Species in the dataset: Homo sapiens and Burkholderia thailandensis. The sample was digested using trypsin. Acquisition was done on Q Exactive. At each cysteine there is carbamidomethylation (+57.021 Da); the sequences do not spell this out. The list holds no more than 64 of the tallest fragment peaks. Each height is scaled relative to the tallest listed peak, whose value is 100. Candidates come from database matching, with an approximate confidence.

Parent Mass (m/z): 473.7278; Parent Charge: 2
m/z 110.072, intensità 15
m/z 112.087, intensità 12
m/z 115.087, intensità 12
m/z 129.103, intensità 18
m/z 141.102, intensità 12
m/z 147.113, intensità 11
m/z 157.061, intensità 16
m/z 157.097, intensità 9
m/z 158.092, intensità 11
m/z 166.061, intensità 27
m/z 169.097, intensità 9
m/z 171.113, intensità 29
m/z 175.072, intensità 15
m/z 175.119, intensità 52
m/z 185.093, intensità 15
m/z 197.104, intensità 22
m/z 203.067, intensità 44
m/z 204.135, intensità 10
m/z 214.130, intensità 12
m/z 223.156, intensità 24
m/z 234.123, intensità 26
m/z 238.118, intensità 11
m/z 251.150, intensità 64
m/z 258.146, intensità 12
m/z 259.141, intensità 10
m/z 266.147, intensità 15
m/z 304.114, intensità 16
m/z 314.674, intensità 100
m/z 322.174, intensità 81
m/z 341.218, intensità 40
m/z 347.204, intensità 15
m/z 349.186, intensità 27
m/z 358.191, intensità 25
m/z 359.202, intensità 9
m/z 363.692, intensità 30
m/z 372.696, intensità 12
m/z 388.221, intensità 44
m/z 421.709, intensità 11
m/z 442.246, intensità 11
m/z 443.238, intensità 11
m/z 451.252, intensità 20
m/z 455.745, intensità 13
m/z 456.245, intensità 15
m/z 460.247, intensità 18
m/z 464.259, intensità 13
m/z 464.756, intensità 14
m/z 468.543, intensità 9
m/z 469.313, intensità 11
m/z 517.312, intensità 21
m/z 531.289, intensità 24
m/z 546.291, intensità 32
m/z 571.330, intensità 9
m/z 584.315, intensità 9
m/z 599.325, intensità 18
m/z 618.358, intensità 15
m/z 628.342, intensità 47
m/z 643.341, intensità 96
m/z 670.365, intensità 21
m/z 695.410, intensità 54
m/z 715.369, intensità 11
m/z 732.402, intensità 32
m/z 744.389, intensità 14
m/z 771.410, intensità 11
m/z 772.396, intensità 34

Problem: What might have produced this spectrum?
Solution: {"SDTPASPSGK": "very high"}

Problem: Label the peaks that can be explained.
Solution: 643.341 is y(7), 322.174 is y(7)^2, 203.067 is b(2), 388.221 is y(4), 546.291 is y(6), 363.692 is y(8)-H2O^2, 129.103 is y(1)-H2O, 304.114 is b(3), 175.072 is a(2), 744.389 is y(8), 372.696 is y(8)^2, 147.113 is y(1), 204.135 is y(2)

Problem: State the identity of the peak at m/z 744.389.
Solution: m/z 744.389 is y(8): the last 8 residues (TPASPSGK), charge 1+.

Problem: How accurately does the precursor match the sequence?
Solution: Error in ppm: +0.7 (calculated m/z 473.7274).

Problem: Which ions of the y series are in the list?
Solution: y1, y2, y4, y6, y7 and y8.